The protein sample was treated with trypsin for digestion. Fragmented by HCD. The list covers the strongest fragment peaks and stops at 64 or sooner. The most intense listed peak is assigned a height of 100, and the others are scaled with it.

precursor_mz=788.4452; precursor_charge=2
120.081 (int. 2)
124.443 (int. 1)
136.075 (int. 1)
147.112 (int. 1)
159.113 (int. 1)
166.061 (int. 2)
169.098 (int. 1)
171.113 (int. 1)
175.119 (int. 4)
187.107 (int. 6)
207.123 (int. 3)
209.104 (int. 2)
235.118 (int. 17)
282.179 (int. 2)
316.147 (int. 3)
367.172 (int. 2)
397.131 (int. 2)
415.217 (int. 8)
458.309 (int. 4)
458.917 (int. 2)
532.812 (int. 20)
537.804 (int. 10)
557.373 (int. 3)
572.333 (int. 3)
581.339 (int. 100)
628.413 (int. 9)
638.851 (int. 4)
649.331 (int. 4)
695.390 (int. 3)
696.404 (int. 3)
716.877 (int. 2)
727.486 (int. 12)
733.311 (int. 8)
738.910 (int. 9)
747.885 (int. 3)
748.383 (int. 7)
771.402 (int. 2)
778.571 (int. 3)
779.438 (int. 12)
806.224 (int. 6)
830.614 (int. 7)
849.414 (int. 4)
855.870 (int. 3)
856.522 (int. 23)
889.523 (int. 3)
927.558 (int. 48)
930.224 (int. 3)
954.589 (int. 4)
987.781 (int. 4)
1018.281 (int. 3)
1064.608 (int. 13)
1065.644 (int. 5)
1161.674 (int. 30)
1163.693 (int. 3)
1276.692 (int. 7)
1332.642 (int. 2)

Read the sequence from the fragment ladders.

Precursor: m/z 788.4452; charge: 2+; neutral mass: 1574.876 Da.

y ions: C-terminus first, starting mass water plus a proton (19.018):
y1 175.119: +156.101 = R
y(n) 458.309: +283.190 = a gap of unknown composition
y(n) 557.373: +99.064 = V
y(n) 628.413: +71.040 = A
y(n) 727.486: +99.073 = V
y(n) 856.522: +129.036 = tentatively E
y(n) 927.558: +71.036 = A
y(n) 1064.608: +137.050 = H
y(n) 1161.674: +97.066 = P
y(n) 1276.692: +115.018 = D
From the last y ion to the intact peptide (MH+): 299.19 = a gap of unknown composition

b ladder from the N-terminus, baseline proton = 1.007:
b2 187.107: +186.100 = a gap (could be S + V, in either order)
b4 415.217: +228.110 = a gap (could be D + L/I, or E + V, or M + P, in either order)
b6 649.331: +234.114 = a gap (could be A + Y, or F + S, or H + P, in either order)
b8 849.414: +200.083 = a gap (could be A + E, in either order)

Between the cleavages of b 187.107 and y 1276.692, by the precursor mass: 113.09 = L/I

From these steps alone: <gap 186.100>LDPHA<gap 129.036>VAV<gap 283.190>R. L is written for L/I.

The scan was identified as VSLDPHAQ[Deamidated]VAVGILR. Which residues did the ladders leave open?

186.100: VS, 186.100 by calculation
129.036: Q[Deamidated], 129.043 by calculation
283.190: GIL, 283.190 by calculation
Total: 1574.878 Da calculated, 1574.876 Da from the precursor.

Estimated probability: 99%
Annotated peaks: 159.11 [a2+]; 169.10 [b2-H2O+]; 171.11 [internal VA]; 175.12 [y1+]; 187.11 [b2+]; 207.12 [internal PH-CO]; 209.10 [internal HA]; 235.12 [internal PH]; 282.18 [b3-H2O+]; 316.15 [internal SLD]; 415.22 [b4+]; 458.31 [y4+]; 532.81 [y10++]; 557.37 [y5+]; 581.34 [y11++]; 628.41 [y6+]; 638.85 [y12++]; 649.33 [b6+]; 695.39 [y13++]; 727.49 [y7+]; 738.91 [y14++]; 779.44 [p-H2O++]; 849.41 [b8+]; 856.52 [y8+]; 927.56 [y9+]; 1064.61 [y10+]; 1161.67 [y11+]; 1276.69 [y12+]